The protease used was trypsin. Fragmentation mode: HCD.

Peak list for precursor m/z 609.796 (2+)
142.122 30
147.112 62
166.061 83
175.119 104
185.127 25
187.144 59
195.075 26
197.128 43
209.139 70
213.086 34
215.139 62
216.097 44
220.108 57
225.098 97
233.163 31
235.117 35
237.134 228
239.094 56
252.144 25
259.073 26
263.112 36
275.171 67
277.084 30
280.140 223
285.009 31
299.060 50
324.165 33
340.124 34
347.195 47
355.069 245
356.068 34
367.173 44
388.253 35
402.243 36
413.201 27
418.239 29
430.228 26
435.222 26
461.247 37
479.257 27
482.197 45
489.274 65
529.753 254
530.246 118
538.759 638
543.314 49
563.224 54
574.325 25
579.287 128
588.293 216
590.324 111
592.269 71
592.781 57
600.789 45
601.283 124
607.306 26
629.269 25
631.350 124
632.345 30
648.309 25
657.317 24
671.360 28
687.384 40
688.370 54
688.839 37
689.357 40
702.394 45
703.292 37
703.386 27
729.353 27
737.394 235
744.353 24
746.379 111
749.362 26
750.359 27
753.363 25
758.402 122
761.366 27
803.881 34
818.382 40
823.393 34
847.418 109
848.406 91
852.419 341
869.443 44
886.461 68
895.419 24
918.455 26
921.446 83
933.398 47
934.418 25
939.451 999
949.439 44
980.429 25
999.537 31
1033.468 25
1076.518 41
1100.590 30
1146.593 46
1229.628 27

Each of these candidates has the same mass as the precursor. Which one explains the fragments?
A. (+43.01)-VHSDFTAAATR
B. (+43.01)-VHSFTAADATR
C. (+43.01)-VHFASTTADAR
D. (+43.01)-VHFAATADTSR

Answer: A ((+43.01)-VHSDFTAAATR). Tally of matched b and y ions: 13 for A, 7 for B, 5 for C and 5 for D.

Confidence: 99%
Fragment matches: 175.119: y1, 225.098: int HS, 252.144: a2, 280.140: b2, 340.124: int HSD, 367.173: b3, 418.239: y4, 482.197: b4, 489.274: y5, 529.753: y10-H2O++, 530.246: y10-NH3++, 538.759: y10++, 590.324: y6, 600.789: p-H2O++, 601.283: p-NH3++, 629.269: b5, 737.394: y7, 852.419: y8, 921.446: y9-H2O, 939.451: y9, 1076.518: y10